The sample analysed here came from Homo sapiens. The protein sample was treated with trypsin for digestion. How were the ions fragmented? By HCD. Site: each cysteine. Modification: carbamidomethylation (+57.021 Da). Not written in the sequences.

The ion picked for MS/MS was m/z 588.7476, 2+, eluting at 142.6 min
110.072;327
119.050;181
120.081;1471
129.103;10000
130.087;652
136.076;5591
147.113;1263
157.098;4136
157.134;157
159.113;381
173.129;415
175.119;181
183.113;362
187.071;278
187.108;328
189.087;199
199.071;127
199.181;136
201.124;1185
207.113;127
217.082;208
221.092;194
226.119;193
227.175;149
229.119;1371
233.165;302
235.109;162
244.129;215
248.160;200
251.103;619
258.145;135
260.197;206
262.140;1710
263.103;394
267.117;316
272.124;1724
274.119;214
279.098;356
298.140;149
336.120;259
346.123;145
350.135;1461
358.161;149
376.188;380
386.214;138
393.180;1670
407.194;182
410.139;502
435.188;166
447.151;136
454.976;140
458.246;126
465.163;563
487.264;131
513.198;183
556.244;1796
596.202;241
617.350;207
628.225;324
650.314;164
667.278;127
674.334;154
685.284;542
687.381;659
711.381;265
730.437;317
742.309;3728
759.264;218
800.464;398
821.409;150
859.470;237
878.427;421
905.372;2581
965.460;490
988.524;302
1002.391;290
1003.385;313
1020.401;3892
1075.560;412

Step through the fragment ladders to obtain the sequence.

The uncharged mass of the precursor at m/z 588.7476 (2+) is 1175.481 Da.

y fragments, read from the C-terminus, starting with one water and one proton (19.018):
y1 147.113: +128.095 = K
y2 262.140: +115.027 = D
y3 393.180: +131.040 = M
y4 556.244: +163.064 = Y
y5 685.284: +129.040 = E
y6 742.309: +57.025 = G
y7 905.372: +163.063 = Y
y8 1020.401: +115.029 = D
End of the y ladder to MH+: 156.09 = a gap that fits R, or G + V (order open)

b ions in order from the N-terminus, measured from a proton (1.007):
b ion 157.098: +156.091 = a gap that fits R, or G + V (order open)
b ion 272.124: +115.026 = D
b ion 435.188: +163.064 = Y

Combined: [gap 156.091]DYGEYMDK. These steps give only the mass of each gap.

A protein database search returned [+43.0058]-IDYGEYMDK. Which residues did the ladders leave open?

156.091: [+43.0058]-I, 156.090 by calculation
Its calculated mass is 1175.480 Da, and the precursor gives 1175.481.

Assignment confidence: 0.99
Labelled peaks: [(147.11, "y1"), (262.14, "y2"), (393.18, "y3"), (556.24, "y4"), (685.28, "y5"), (742.31, "y6"), (905.37, "y7"), (1020.40, "y8"), (157.10, "b1"), (272.12, "b2"), (435.19, "b3"), (130.09, "y1-NH3"), (667.28, "y5-H2O"), (1002.39, "y8-H2O"), (129.10, "a1"), (244.13, "a2"), (407.19, "a3"), (187.07, "GE internal"), (221.09, "YG internal"), (251.10, "DY-CO internal"), (279.10, "DY internal"), (336.12, "DYG internal"), (350.14, "YGE internal"), (410.14, "YMD internal"), (465.16, "DYGE internal"), (513.20, "YGEY internal"), (136.08, "Y immonium")]